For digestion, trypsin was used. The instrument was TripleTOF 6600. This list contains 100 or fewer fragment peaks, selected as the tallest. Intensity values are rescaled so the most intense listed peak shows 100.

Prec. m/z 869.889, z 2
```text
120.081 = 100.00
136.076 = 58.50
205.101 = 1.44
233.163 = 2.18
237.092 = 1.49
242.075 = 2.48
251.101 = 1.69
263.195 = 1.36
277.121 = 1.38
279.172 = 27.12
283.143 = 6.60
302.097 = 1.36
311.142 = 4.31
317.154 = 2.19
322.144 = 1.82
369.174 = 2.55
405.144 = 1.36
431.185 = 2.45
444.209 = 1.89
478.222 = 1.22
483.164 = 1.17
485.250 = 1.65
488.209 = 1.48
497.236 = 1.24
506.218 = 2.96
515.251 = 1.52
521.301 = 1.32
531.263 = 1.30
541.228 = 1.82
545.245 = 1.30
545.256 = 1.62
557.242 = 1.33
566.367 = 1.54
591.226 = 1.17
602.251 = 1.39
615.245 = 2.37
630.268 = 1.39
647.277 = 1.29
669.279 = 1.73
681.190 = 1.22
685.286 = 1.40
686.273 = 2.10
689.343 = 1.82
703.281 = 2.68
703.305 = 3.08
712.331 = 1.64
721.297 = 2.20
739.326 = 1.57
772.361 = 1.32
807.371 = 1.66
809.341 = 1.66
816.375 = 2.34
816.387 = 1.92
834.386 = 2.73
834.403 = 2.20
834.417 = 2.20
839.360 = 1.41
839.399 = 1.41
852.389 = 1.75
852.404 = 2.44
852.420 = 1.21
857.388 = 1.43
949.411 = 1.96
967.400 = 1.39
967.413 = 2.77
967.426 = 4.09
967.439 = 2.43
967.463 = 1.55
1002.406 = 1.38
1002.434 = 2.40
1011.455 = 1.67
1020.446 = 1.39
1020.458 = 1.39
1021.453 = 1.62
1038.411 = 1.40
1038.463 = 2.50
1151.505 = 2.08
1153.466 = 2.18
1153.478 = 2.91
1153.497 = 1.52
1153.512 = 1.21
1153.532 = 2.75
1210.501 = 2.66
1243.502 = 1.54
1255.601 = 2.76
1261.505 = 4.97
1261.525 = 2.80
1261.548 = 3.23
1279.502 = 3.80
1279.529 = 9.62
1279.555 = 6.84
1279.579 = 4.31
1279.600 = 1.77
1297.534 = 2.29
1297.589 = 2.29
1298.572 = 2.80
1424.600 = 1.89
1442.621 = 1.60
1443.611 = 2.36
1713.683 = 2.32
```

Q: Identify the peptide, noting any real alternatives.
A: YGTTTSQLDADGSYFL, very high, 99%

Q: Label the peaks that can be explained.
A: 120.081 Imm-F, 136.076 Imm-Y, 279.172 y2, 1279.555 b13-18, 506.218 b5-18, 1298.572 y12-18, 1210.501 b12, 1038.463 b10, 852.404 b8, 967.439 b9, 1443.611 b14-17, 1297.534 b13, 834.403 b8-18, 949.411 b9-18, 444.209 int. SQLD, 322.144 b3, 251.101 int. SY, 1021.453 b10-17, 1442.621 b14-18, 739.326 b7, 1153.497 b11, 1020.458 b10-18, 302.097 int. DAD, 772.361 y7

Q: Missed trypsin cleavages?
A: The peptide contains none.

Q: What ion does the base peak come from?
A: The peak at m/z 120.081 comes from Imm-F, that is, the immonium ion of phenylalanine.

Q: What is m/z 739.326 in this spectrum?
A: For m/z 739.326, the assignment is b7: the first 7 residues (YGTTTSQ), charge 1+.

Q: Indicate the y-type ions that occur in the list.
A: y2 and y7.